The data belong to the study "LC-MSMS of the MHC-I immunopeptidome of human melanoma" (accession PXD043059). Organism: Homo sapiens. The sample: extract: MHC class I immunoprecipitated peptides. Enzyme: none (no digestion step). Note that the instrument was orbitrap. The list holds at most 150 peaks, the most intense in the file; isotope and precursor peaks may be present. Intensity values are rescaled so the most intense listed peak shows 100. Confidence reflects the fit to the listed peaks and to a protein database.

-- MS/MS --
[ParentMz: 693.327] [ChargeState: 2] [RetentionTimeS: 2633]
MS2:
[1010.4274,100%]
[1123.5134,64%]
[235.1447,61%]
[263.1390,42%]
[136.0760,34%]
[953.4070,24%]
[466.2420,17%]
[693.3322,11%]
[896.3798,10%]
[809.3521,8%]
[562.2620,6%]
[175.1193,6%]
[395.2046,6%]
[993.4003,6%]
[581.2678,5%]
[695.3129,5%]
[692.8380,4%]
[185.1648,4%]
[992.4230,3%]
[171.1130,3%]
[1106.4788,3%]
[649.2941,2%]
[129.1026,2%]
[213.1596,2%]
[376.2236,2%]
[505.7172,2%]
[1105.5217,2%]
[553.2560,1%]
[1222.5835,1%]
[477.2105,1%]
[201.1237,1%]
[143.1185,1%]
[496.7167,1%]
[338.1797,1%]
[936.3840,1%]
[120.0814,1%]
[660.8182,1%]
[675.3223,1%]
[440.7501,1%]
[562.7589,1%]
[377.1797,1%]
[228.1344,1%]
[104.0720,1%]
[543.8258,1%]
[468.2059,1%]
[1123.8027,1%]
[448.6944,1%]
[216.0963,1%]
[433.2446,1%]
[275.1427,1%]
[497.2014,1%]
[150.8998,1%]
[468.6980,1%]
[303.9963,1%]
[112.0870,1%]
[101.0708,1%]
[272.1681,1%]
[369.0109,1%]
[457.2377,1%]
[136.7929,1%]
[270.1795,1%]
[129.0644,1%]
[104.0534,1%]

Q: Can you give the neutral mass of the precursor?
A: A neutral mass of 1384.639 Da follows from (m/z − 1.00728) × 2.

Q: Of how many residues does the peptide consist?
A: Residue count: 13.

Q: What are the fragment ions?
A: 101.07 internal-AG-CO | 112.09 imm. R-NH3 | 129.06 internal-AG | 136.08 imm. Y | 143.12 internal-IG-CO | 171.11 internal-IG | 175.12 y(1) | 185.16 internal-VI-CO | 213.16 internal-VI | 228.13 internal-IGG | 235.14 a(2) | 263.14 b(2) | 270.18 internal-VIG | 338.18 y(2) | 376.22 b(3) | 395.20 y(3) | 433.24 b(4) | 448.69 y(8)^2 | 466.24 y(4) | 468.21 y(9)-H2O^2 | 468.70 y(9)-NH3^2 | 477.21 y(9)^2 | 496.72 y(10)-H2O^2 | 497.20 y(10)-NH3^2 | 505.72 y(10)^2 | 553.26 y(11)-H2O^2 | 562.26 y(11)^2 | 562.76 y(11)^2+i | 581.27 y(5) | 695.31 y(6) | 809.35 y(7) | 896.38 y(8) | 936.38 y(9)-NH3 | 953.41 y(9) | 992.42 y(10)-H2O | 993.40 y(10)-NH3 | 1010.43 y(10) | 1106.48 y(11)-NH3 | 1123.51 y(11) | 1222.58 y(12)

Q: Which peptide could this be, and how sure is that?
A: YVIGGSNNDAGYR
Posterior probability: 99%

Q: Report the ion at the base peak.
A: That peak, m/z 1010.4274, is y(10): the last 10 residues (GGSNNDAGYR), charge 1+.

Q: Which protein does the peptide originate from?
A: Kelch-like protein 22 (KLHL22, Q53GT1), residues 496 to 508.